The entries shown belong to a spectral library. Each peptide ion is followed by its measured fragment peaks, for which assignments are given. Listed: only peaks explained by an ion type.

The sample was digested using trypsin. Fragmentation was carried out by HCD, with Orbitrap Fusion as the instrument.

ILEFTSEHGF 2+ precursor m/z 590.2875
110.071 [9.8] imm(H),
120.081 [18.8] imm(F),
199.180 [100.0] a2,
227.175 [51.5] b2,
356.217 [10.4] b3,
360.166 [33.0] y3,
489.208 [4.7] y4,
503.281 [15.3] b4,
576.240 [14.2] y5,
677.287 [18.2] y6,
824.355 [31.1] y7,
935.386 [16.0] y8-H2O,
953.396 [61.4] y8,
1066.480 [19.2] y9
Conf.: high